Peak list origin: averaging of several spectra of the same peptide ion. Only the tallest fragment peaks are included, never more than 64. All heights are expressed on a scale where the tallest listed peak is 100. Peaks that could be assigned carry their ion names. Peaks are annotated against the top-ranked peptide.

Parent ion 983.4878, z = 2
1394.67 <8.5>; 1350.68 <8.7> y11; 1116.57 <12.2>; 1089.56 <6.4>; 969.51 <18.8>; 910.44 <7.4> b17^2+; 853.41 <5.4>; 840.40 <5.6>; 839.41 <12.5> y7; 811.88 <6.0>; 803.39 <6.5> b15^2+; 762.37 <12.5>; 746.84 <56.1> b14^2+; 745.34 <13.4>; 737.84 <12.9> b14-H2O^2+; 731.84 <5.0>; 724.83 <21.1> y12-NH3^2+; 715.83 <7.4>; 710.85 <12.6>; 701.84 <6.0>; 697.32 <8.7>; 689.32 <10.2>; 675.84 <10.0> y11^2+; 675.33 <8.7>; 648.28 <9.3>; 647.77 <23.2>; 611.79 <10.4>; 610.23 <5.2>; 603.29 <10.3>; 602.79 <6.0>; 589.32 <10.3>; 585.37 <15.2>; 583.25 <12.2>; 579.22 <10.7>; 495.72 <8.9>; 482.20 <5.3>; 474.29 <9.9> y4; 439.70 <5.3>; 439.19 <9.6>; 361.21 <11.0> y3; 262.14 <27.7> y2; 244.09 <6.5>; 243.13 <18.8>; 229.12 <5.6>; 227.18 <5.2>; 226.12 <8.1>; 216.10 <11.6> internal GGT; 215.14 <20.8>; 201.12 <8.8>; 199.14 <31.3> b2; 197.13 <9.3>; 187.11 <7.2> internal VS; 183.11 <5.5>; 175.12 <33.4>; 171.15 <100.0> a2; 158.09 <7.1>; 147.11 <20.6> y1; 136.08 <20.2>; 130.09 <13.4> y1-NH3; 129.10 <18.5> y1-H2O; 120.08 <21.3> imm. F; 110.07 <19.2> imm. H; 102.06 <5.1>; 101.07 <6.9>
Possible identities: {"VVSGGTDNHLFLVDLVDK + a potassium ion in place of a proton (+37.956 Da) (site open)": "90%"}
From protein: Serine hydroxymethyltransferase (glyA, P0A825)
Residues: 309-326
Protein's organism: Escherichia coli

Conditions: The sample was sourced from Escherichia coli. The technique used to fragment the peptides was HCD.